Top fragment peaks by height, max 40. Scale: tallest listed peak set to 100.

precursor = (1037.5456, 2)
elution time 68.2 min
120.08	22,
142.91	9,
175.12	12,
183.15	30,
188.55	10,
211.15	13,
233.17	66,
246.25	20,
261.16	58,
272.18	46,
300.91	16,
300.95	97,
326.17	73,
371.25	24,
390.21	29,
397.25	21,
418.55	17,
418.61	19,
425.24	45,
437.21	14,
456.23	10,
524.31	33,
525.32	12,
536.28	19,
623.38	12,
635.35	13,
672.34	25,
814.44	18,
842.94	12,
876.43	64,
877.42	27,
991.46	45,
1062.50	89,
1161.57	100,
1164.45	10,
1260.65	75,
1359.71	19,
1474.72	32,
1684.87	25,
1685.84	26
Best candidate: FLEPIDVVVADGFGEDVPR
ID confidence: 0.99
Other contenders: nothing close
Modifications: none
Calculated monoisotopic mass: 2073.0419 Da
Mass error: +16.8 ppm
Intensity explained: 74%
Backbone bonds with an ion: 12 of 18
Taxon: Brochothrix thermosphacta
Order taken from the database: F1-L2, P4-D6, G12-F13, G14-D16
Fragment ions:
1161.57 → y_11
1062.50 → y_10
1260.65 → y_12
326.17 → internal PID
233.17 → a_2
876.43 → y_8
261.16 → b_2
272.18 → y_2
425.24 → internal PIDV
991.46 → y_9
524.31 → internal PIDVV
183.15 → internal PI-CO
390.21 → b_3
1685.84 → b_16-H2O
1684.87 → y_16
672.34 → y_6
371.25 → y_3
120.08 → Imm-F
1359.71 → y_13
814.44 → b_7
211.15 → internal PI
175.12 → y_1
842.94 → y_16++
623.38 → internal PIDVVV

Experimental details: Sample details: material: bacterial cells; medium: meat simulation medium; time: exponential growth phase. Proteolysis: trypsin. Measured on Q Exactive HF-X (HCD).